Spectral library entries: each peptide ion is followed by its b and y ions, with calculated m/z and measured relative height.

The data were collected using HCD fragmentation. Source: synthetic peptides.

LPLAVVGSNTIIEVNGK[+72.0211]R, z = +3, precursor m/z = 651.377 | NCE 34
mz:175.119, y:17, label:y1; mz:211.144, y:8, label:b2; mz:273.653, y:1, label:y4++; mz:323.188, y:1, label:y5++; mz:324.228, y:3, label:b3;
mz:375.235, y:2, label:y2; mz:395.265, y:9, label:b4; mz:432.257, y:17, label:y3; mz:444.251, y:3, label:y7++; mz:494.334, y:19, label:b5;
mz:546.299, y:41, label:y4; mz:593.402, y:14, label:b6; mz:645.368, y:49, label:y5; mz:650.424, y:5, label:b7; mz:737.456, y:5, label:b8;
mz:774.410, y:70, label:y6; mz:851.499, y:11, label:b9; mz:887.495, y:100, label:y7; mz:889.507, y:10, label:b17++; mz:952.546, y:26, label:b10;
mz:1000.579, y:10, label:y8; mz:1065.630, y:7, label:b11; mz:1101.626, y:1, label:y9; mz:1178.714, y:2, label:b12

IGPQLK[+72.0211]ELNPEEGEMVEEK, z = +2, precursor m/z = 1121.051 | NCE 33
mz:147.113, y:7, label:y1; mz:276.155, y:13, label:y2; mz:396.224, y:31, label:b4; mz:405.198, y:12, label:y3; mz:504.266, y:19, label:y4;
mz:509.308, y:12, label:b5; mz:635.307, y:23, label:y5; mz:709.424, y:12, label:b6; mz:821.371, y:22, label:y7; mz:838.467, y:18, label:b7;
mz:950.414, y:12, label:y8; mz:951.551, y:6, label:b8; mz:1176.509, y:100, label:y10; mz:1290.552, y:35, label:y11; mz:1403.636, y:21, label:y12;
mz:1532.678, y:18, label:y13; mz:1732.795, y:17, label:y14; mz:1845.879, y:8, label:y15

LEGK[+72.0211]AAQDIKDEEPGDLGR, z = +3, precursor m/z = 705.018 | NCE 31
mz:175.119, y:25, label:y1; mz:232.140, y:7, label:y2; mz:243.134, y:65, label:b2; mz:300.155, y:11, label:b3; mz:307.666, y:19, label:y6++;
mz:345.224, y:32, label:y3; mz:372.188, y:1, label:y7++; mz:443.219, y:1, label:b8++; mz:460.251, y:3, label:y4; mz:500.271, y:16, label:b4;
mz:517.273, y:9, label:y5; mz:558.270, y:11, label:y10++; mz:563.809, y:2, label:b10++; mz:571.309, y:8, label:b5; mz:614.326, y:93, label:y6;
mz:614.812, y:9, label:y11++; mz:621.322, y:3, label:b11++; mz:642.346, y:8, label:b6; mz:672.326, y:4, label:y12++; mz:736.355, y:12, label:y13++;
mz:743.368, y:9, label:y7; mz:770.404, y:4, label:b7; mz:771.873, y:32, label:y14++; mz:798.891, y:4, label:b14++; mz:807.392, y:37, label:y15++;
mz:872.411, y:7, label:y8; mz:885.431, y:3, label:b8; mz:907.450, y:2, label:y16++; mz:935.961, y:100, label:y17++; mz:987.438, y:28, label:y9;
mz:998.515, y:1, label:b9; mz:1000.482, y:15, label:y18++; mz:1115.533, y:23, label:y10; mz:1228.617, y:13, label:y11; mz:1343.644, y:6, label:y12;
mz:1471.702, y:2, label:y13; mz:1542.740, y:2, label:y14; mz:1613.777, y:1, label:y15

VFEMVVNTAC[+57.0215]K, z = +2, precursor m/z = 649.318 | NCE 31
mz:147.113, y:21, label:y1; mz:247.144, y:100, label:b2; mz:307.143, y:40, label:y2; mz:376.187, y:75, label:b3; mz:378.181, y:11, label:y3;
mz:479.228, y:20, label:y4; mz:507.227, y:13, label:b4; mz:526.249, y:3, label:y9++; mz:593.271, y:83, label:y5; mz:606.296, y:13, label:b5;
mz:692.340, y:71, label:y6; mz:791.408, y:39, label:y7; mz:922.448, y:64, label:y8; mz:1051.491, y:65, label:y9; mz:1198.559, y:12, label:y10

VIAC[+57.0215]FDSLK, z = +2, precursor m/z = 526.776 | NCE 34
mz:147.113, y:35, label:y1; mz:213.160, y:23, label:b2; mz:260.197, y:5, label:y2; mz:284.197, y:13, label:b3; mz:347.229, y:13, label:y3;
mz:385.181, y:5, label:y6++; mz:462.256, y:9, label:y4; mz:609.324, y:16, label:y5; mz:769.355, y:20, label:y6; mz:840.392, y:100, label:y7;
mz:953.476, y:12, label:y8

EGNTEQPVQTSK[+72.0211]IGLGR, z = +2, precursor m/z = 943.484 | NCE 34
mz:175.119, y:10, label:y1; mz:187.071, y:2, label:b2; mz:232.140, y:8, label:y2; mz:301.114, y:4, label:b3; mz:402.162, y:2, label:b4;
mz:402.246, y:17, label:y4; mz:515.330, y:8, label:y5; mz:531.205, y:3, label:b5; mz:659.263, y:3, label:b6; mz:715.446, y:4, label:y6;
mz:802.478, y:7, label:y7; mz:903.526, y:17, label:y8; mz:1031.584, y:17, label:y9; mz:1130.653, y:3, label:y10; mz:1227.706, y:100, label:y11;
mz:1355.764, y:15, label:y12; mz:1484.807, y:5, label:y13

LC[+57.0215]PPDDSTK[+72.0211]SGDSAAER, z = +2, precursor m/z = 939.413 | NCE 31
mz:175.119, y:8, label:y1; mz:304.162, y:1, label:y2; mz:375.199, y:2, label:y3; mz:446.236, y:1, label:y4; mz:533.268, y:5, label:y5;
mz:705.316, y:3, label:y7; mz:754.329, y:5, label:y14++; mz:792.348, y:2, label:y8; mz:802.855, y:100, label:y15++; mz:992.464, y:2, label:y9;
mz:1093.512, y:1, label:y10; mz:1180.544, y:2, label:y11; mz:1295.571, y:1, label:y12; mz:1410.598, y:1, label:y13; mz:1507.651, y:6, label:y14;
mz:1604.703, y:8, label:y15

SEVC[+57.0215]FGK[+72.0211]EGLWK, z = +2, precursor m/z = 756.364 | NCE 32
mz:147.113, y:56, label:y1; mz:217.082, y:100, label:b2; mz:316.150, y:22, label:b3; mz:333.192, y:39, label:y2; mz:440.697, y:7, label:b7++;
mz:503.298, y:11, label:y4; mz:598.792, y:2, label:y9++; mz:623.249, y:4, label:b5; mz:632.340, y:15, label:y5; mz:712.848, y:17, label:y11++;
mz:832.456, y:14, label:y6; mz:889.478, y:27, label:y7; mz:1036.546, y:24, label:y8; mz:1295.645, y:1, label:y10

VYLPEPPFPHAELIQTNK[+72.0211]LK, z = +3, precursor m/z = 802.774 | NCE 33
mz:147.113, y:14, label:y1; mz:260.197, y:7, label:y2; mz:263.139, y:52, label:b2; mz:376.223, y:3, label:b3; mz:460.313, y:4, label:y3;
mz:574.356, y:3, label:y4; mz:675.404, y:7, label:y5; mz:683.888, y:3, label:y11++; mz:732.414, y:6, label:y12++; mz:854.475, y:7, label:y14++;
mz:903.001, y:100, label:y15++; mz:916.546, y:7, label:y7; mz:1016.049, y:10, label:y17++; mz:1072.591, y:4, label:y18++; mz:1130.604, y:5, label:b19++;
mz:1158.673, y:4, label:y9; mz:1229.710, y:6, label:y10; mz:1463.822, y:13, label:y12

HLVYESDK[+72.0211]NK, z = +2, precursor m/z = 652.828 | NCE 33
mz:147.113, y:7, label:y1; mz:251.150, y:100, label:b2; mz:261.156, y:14, label:y2; mz:350.219, y:19, label:b3; mz:461.272, y:20, label:y3;
mz:513.282, y:6, label:b4; mz:576.299, y:7, label:y4; mz:642.325, y:7, label:b5; mz:663.331, y:19, label:y5; mz:729.357, y:2, label:b6;
mz:792.373, y:14, label:y6; mz:844.384, y:10, label:b7; mz:955.437, y:46, label:y7; mz:1044.500, y:5, label:b8; mz:1054.505, y:87, label:y8;
mz:1158.543, y:3, label:b9; mz:1167.589, y:26, label:y9

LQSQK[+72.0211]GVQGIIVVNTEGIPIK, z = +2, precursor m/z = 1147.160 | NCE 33
mz:147.113, y:31, label:y1; mz:242.150, y:57, label:b2; mz:260.197, y:10, label:y2; mz:329.182, y:21, label:b3; mz:357.250, y:100, label:y3;
mz:457.241, y:6, label:b4; mz:470.334, y:8, label:y4; mz:527.355, y:14, label:y5; mz:656.398, y:7, label:y6; mz:657.357, y:10, label:b5;
mz:714.378, y:7, label:b6; mz:757.445, y:11, label:y7; mz:813.446, y:6, label:b7; mz:871.488, y:23, label:y8; mz:941.505, y:3, label:b8;
mz:970.557, y:25, label:y9; mz:998.527, y:3, label:b9; mz:1069.625, y:27, label:y10; mz:1111.611, y:3, label:b10; mz:1182.709, y:26, label:y11;
mz:1295.793, y:5, label:y12; mz:1352.815, y:20, label:y13; mz:1480.873, y:16, label:y14; mz:1579.942, y:4, label:y15; mz:1636.963, y:12, label:y16;
mz:1637.922, y:11, label:b15; mz:1837.079, y:3, label:y17

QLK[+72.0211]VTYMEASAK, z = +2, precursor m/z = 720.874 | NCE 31
mz:147.113, y:70, label:y1; mz:218.150, y:38, label:y2; mz:242.150, y:44, label:b2; mz:305.182, y:26, label:y3; mz:376.219, y:42, label:y4;
mz:403.226, y:4, label:b6++; mz:442.266, y:25, label:b3; mz:468.747, y:1, label:b7++; mz:505.262, y:26, label:y5; mz:541.334, y:2, label:b4;
mz:568.786, y:3, label:b9++; mz:636.302, y:28, label:y6; mz:647.821, y:1, label:b11++; mz:799.365, y:21, label:y7; mz:805.445, y:7, label:b6;
mz:900.413, y:100, label:y8; mz:936.486, y:7, label:b7; mz:999.482, y:62, label:y9; mz:1065.529, y:1, label:b8; mz:1199.598, y:25, label:y10;
mz:1223.598, y:1, label:b10; mz:1294.635, y:1, label:b11; mz:1312.682, y:2, label:y11

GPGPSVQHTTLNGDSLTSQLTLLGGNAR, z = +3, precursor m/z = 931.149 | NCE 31
mz:155.081, y:7, label:b2; mz:175.119, y:27, label:y1; mz:212.103, y:4, label:b3; mz:246.156, y:3, label:y2; mz:309.156, y:3, label:b4;
mz:350.709, y:5, label:y7++; mz:417.220, y:19, label:y4; mz:474.242, y:83, label:y5; mz:481.738, y:9, label:b10++; mz:495.256, y:5, label:b6;
mz:587.326, y:54, label:y6; mz:623.315, y:1, label:b7; mz:681.326, y:11, label:b14++; mz:700.410, y:28, label:y7; mz:724.842, y:2, label:b15++;
mz:760.374, y:14, label:b8; mz:781.384, y:5, label:b16++; mz:801.458, y:100, label:y8; mz:861.421, y:1, label:b9; mz:914.542, y:34, label:y9;
mz:939.453, y:7, label:b19++; mz:962.469, y:5, label:b10; mz:1042.600, y:9, label:y10; mz:1046.519, y:26, label:b21++; mz:1075.553, y:11, label:b11;
mz:1085.067, y:2, label:y21++; mz:1129.632, y:24, label:y11; mz:1159.603, y:6, label:b23++; mz:1189.596, y:6, label:b12; mz:1230.680, y:38, label:y12;
mz:1246.617, y:1, label:b13; mz:1361.644, y:4, label:b14; mz:1430.796, y:3, label:y14; mz:1448.676, y:7, label:b15; mz:1545.823, y:1, label:y15;
mz:1561.760, y:1, label:b16; mz:1602.845, y:6, label:y16; mz:1749.840, y:2, label:b18

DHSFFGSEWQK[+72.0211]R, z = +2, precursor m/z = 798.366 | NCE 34
mz:175.119, y:29, label:y1; mz:253.093, y:100, label:b2; mz:340.125, y:30, label:b3; mz:375.235, y:5, label:y2; mz:487.194, y:8, label:b4;
mz:503.294, y:5, label:y3; mz:634.262, y:3, label:b5; mz:689.373, y:13, label:y4; mz:818.416, y:5, label:y5; mz:905.448, y:9, label:y6;
mz:962.469, y:42, label:y7; mz:1109.537, y:39, label:y8; mz:1256.606, y:38, label:y9; mz:1343.638, y:57, label:y10